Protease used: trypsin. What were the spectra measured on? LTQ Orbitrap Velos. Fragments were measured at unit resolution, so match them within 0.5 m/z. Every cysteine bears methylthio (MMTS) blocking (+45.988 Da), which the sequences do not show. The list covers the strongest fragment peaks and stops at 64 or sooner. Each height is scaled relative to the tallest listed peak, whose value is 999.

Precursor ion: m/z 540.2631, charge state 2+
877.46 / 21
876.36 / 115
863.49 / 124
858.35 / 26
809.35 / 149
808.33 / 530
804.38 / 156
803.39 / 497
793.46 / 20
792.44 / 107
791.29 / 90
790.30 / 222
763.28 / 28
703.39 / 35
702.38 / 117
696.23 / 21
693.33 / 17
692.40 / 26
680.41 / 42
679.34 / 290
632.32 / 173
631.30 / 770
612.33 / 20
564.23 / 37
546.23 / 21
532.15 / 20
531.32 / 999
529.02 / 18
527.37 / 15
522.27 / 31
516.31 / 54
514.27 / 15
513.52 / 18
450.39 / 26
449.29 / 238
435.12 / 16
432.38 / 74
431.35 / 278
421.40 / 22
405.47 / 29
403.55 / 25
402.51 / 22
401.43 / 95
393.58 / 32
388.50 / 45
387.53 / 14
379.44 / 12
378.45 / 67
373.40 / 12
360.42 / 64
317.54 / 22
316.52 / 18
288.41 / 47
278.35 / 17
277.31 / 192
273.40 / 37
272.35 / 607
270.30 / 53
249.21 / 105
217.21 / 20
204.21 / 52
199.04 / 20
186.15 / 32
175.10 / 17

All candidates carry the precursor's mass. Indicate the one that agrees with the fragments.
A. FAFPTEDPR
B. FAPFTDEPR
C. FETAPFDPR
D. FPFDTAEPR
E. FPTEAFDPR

Answer: C (FETAPFDPR). Totals of matched b and y ions: 8 for A, 9 for B, 14 for C, 5 for D and 6 for E.

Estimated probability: 99%
Peak annotations: 531.32 is precursor-H2O++, 631.30 is y5, 272.35 is y2, 808.33 is b7, 803.39 is y7, 431.35 is b4-H2O, 449.29 is b4, 790.30 is b7-H2O, 277.31 is b2, 632.32 is y5 M+1, 804.38 is y7 M+1, 809.35 is b7 M+1, 702.38 is y6, 249.21 is a2, 791.29 is b7-H2O M+1, 432.38 is b4-H2O M+1, 516.31 is y4-H2O, 703.39 is y6 M+1, 450.39 is b4 M+1, 546.23 is b5